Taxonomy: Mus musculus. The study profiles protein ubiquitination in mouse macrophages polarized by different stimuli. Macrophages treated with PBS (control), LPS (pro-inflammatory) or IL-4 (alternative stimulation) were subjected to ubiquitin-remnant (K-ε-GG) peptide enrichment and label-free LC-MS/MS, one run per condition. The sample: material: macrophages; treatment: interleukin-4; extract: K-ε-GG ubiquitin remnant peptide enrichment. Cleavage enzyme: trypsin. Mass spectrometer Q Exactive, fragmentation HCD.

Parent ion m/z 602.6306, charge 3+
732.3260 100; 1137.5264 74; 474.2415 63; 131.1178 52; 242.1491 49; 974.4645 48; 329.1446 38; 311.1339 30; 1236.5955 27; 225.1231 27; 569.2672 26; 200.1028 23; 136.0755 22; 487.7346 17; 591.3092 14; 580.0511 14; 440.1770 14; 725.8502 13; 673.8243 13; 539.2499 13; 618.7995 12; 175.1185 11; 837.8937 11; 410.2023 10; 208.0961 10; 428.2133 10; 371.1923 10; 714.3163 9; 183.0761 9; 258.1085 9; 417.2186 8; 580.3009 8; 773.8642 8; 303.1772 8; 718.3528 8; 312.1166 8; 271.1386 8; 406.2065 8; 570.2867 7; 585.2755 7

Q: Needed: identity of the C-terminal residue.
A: Arginine, R.

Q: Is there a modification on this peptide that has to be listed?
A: Yes - a diglycine remnant of ubiquitin on K8.

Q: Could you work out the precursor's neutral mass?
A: 1804.870 Da, from (m/z − 1.00728) × 3.

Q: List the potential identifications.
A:
#1 LQEAQVYK(gg)EEGNQR - very strong

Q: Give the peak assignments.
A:
ion	m/z
y6	732.3260
y8	1137.5264
y4	474.2415
b2	242.1491
y7	974.4645
int(QEA)	329.1446
int(QEA-H2O)	311.1339
y9	1236.5955
b2-NH3	225.1231
y8^2	569.2672
int(AQ)	200.1028
imm Y	136.0755
y7^2	487.7346
y10-H2O^2	673.8243
y9^2	618.7995
y1	175.1185
y13-H2O^2	837.8937
int(EAQV)	428.2133
b3	371.1923
y6-H2O	714.3163
int(QE)	258.1085
y3	417.2186
y12-H2O^2	773.8642
y2	303.1772
y11^2	718.3528
int(YK(gg))	406.2065
b5	570.2867
y5-H2O	585.2755

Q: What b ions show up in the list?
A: b2, b3 and b5.